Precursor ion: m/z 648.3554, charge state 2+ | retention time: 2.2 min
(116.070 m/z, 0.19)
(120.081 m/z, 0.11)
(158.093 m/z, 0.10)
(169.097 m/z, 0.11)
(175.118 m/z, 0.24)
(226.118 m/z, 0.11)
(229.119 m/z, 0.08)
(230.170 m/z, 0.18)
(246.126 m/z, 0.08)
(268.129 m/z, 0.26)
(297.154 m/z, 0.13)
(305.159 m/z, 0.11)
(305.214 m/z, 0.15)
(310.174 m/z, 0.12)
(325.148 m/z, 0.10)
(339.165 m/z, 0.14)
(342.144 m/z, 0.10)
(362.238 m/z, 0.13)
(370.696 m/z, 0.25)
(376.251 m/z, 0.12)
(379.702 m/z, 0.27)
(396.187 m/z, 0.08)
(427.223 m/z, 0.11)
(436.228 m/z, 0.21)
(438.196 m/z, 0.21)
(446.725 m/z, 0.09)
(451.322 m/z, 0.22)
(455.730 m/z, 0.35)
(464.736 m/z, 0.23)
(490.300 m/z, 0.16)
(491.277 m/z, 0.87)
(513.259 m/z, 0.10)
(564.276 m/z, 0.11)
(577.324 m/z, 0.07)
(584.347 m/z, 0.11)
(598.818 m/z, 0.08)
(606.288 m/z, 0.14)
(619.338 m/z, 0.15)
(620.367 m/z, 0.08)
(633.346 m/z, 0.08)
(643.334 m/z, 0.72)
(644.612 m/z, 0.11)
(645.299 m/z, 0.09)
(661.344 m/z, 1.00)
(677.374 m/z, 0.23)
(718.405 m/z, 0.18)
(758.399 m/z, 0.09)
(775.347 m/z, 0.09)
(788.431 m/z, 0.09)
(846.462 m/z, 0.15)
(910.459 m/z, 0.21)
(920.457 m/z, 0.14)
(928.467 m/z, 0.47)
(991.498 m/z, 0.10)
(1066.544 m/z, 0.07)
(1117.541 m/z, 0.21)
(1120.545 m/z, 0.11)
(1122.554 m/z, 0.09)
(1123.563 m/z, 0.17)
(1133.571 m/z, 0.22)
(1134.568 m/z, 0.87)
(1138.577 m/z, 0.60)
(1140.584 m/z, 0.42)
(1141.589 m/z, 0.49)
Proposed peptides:
1) (+304.21)-ANEVQQFR 0.90
PTMs: a TMTpro tag on the N-terminus; Elemental formula: C50[13C]7H91N15[15N]2O17; Precursor mass error: +0.6 ppm; Cleavages seen: 6 of 7; From protein: Dedicator of cytokinesis protein 5 (DOCK5, Q9H7D0); Residues: 1456-1463; Organism: Homo sapiens; Measured neutral mass: 1294.696 Da
Ion assignments: [(175.12, "y1"), (677.37, "y5"), (718.41, "b4"), (490.30, "b2"), (619.34, "b3"), (846.46, "b5"), (305.21, "intact tag"), (920.46, "y7"), (376.25, "b1"), (120.08, "imm F"), (305.16, "y2-17"), (158.09, "y1-17")]

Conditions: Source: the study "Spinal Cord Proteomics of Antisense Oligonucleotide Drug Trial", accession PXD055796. Species sampled: Homo sapiens. Experimental condition: run type: fraction series; material: spinal cord tissue; extract: high-pH reversed-phase peptide fraction; fraction: 54. Digestion protease: trypsin. Run on Orbitrap Astral, fragmented with HCD.